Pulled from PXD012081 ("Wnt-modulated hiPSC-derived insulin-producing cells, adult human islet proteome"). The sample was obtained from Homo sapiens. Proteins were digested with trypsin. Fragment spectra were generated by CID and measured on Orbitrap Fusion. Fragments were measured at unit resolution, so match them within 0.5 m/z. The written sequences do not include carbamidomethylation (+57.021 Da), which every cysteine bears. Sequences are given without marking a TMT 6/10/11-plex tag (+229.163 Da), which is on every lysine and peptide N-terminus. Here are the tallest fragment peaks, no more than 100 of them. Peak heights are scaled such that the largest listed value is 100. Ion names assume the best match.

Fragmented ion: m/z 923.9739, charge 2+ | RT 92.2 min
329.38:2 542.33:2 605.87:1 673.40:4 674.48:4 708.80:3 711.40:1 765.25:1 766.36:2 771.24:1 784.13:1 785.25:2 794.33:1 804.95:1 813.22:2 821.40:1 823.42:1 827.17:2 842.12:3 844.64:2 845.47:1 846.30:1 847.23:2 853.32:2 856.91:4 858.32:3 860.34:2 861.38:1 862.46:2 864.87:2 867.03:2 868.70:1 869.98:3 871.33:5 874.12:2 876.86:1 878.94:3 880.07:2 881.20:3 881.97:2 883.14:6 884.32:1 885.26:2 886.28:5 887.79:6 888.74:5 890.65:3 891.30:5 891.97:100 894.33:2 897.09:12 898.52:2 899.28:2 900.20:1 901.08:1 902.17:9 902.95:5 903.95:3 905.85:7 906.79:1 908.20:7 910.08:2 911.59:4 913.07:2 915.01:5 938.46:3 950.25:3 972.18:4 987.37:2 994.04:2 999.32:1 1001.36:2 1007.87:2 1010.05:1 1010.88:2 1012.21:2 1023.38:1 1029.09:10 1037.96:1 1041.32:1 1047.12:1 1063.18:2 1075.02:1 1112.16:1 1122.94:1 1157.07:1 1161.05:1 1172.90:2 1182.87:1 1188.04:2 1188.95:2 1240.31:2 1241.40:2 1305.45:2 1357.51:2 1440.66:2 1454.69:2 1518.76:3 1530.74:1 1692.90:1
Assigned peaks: 542.33 (y5) | 950.25 (b6) | 1305.45 (b9 +ILE) | 1518.76 (b11 +NV) | 915.01 (precursor-H2O++)
Candidate: LM(+15.99)GCQDILENVPGR (tentative, 55%)